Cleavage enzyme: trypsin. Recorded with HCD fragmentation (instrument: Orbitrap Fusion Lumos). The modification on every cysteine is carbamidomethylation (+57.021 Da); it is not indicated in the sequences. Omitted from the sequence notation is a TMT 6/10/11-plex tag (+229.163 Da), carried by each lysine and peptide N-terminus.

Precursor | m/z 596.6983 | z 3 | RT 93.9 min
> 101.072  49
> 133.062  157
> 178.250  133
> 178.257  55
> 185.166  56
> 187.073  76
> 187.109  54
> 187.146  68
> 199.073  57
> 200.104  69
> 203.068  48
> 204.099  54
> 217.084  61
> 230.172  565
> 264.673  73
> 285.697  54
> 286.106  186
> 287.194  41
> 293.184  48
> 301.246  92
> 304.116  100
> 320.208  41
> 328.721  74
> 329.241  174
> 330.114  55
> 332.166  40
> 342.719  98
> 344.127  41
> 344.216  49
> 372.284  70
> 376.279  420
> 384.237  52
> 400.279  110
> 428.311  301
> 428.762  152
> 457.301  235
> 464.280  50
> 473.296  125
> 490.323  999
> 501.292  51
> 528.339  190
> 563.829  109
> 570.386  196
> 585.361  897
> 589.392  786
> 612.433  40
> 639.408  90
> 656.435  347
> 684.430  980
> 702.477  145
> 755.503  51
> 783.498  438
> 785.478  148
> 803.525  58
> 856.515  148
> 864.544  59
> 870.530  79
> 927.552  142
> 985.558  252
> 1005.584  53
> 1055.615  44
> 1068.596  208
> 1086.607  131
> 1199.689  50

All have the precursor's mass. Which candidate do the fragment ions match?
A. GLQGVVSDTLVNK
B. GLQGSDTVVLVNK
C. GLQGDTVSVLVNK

Candidate A: GLQGVVSDTLVNK. Matched b and y ions by option: 16 for A, 10 for B and 10 for C.

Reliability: firm
Peak annotations:
490.323	y2
684.430	b5
585.361	b4
589.392	y3
230.172	whole tag
783.498	b6
376.279	y1
656.435	a5
985.558	b8
1068.596	b9-H2O
528.339	b3
286.106	internal-SDT-H2O
702.477	y4
1086.607	b9
473.296	y2-NH3
400.279	b2
304.116	internal-SDT
870.530	b7
372.284	a2
217.084	internal-DT
803.525	y5
199.073	internal-DT-H2O
187.109	internal-VS
1005.584	y7
755.503	a6
1199.689	b10
101.072	Imm-Q
203.068	internal-SD
287.194	b1